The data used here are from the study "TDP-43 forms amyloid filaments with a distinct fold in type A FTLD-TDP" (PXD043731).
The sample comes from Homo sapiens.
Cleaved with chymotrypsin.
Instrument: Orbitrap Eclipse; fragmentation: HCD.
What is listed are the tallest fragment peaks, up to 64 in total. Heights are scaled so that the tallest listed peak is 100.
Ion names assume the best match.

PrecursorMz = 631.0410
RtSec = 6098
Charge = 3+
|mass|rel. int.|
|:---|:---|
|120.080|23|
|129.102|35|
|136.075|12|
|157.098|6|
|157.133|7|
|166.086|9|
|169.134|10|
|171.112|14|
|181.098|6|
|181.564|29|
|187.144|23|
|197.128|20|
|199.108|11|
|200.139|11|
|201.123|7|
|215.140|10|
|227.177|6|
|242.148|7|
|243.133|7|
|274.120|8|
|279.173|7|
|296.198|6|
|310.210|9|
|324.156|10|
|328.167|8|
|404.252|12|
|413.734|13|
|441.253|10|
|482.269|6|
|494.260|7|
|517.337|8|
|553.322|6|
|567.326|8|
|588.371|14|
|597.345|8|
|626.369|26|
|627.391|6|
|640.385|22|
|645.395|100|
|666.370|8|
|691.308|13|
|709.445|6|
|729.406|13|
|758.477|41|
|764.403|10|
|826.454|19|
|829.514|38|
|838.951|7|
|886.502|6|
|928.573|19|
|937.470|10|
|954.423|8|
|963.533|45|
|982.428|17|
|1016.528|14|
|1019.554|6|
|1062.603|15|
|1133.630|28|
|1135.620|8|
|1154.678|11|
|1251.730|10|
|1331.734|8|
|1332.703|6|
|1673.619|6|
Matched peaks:
404.252 y4
517.337 y5 +L
588.371 y6 +A
645.395 y7 +G
758.477 y8 +I
829.514 y9 +A
928.573 y10 +V
1154.678 y12 +PE
1251.730 y13 +P
626.369 y13(2+)
200.139 b2 +AK
640.385 b6
963.533 b9 +PPE
482.269 b9(2+)
1062.603 b10 +V
1133.630 b11 +A
567.326 b11(2+)
129.102 y1-H2O
169.134 internal PV-CO
171.112 internal VA
197.128 internal PV
201.123 internal SI
242.148 internal AIG
310.210 internal PVI
324.156 internal PPE
441.253 internal PVIM
494.260 internal PPEVA
What it could be:
1. AKPVIMPPEVAIGALGSIK (0.99)
Modified residues: none | Chemical formula: C87H151N21O23S | Cleavages seen: 10 of 18 | Specificity: one end was not made by the enzyme | Residues the ladder does not order: A1-K2, P3-M6, P8-E9, G16-K19